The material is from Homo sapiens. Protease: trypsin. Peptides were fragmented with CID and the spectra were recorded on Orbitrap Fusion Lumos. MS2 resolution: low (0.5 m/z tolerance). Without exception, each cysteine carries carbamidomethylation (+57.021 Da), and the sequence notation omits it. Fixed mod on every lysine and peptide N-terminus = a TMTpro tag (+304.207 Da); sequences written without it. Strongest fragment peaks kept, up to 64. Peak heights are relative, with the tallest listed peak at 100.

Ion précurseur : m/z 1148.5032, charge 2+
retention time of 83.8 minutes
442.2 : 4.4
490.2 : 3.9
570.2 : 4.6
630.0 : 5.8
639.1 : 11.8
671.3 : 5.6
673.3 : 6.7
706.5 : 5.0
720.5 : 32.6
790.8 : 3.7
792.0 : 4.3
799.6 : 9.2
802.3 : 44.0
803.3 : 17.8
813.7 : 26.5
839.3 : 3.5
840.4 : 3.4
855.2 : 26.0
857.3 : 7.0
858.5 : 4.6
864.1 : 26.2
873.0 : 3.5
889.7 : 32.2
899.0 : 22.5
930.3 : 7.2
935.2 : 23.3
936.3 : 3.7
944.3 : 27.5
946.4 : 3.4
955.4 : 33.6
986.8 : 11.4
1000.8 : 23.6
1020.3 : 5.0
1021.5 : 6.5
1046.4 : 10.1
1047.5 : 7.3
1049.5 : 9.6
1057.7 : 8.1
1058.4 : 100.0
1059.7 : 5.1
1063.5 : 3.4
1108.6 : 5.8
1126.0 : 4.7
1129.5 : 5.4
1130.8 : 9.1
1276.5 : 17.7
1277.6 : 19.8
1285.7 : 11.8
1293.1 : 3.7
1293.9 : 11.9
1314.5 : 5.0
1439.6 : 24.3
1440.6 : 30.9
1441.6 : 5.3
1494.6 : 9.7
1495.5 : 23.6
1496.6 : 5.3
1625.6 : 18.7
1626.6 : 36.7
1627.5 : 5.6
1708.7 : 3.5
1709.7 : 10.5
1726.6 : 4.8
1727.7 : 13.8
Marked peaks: 442.2 b(1), 570.2 y(4), 671.3 y(5), 673.3 b(3), 720.5 b(9)++, 802.3 b(4), 803.3 b(4) isotope, 839.3 y(6)-H2O, 857.3 y(6), 858.5 y(6) isotope, 864.1 b(11)++, 1020.3 y(7), 1046.4 b(6), 1047.5 b(6) isotope, 1058.4 b(14)++, 1129.5 b(7)-H2O, 1276.5 b(8), 1439.6 b(9), 1494.6 y(11), 1625.6 b(10), 1708.7 b(11)-H2O, 1709.7 b(11)-NH3, 1726.6 b(11)
Best match: HCAEPFTEYWTCIDY
Match confidence: confident
Not ruled out: none found
Modified residues: only the fixed ones; Formula: C98[13C]7H143N21[15N]2O31S2; Theoretical neutral mass: 2294.9937 Da; Precursor mass error: -0.8 ppm; Matched intensity: 42%; Backbone bonds with an ion: 9 of 14; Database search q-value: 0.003; Protein: NADH dehydrogenase [ubiquinone] 1 alpha subcomplex subunit 8 (NDUFA8, P51970); Location: 77-91; Taxon: Homo sapiens; Observed mass: 2294.992 Da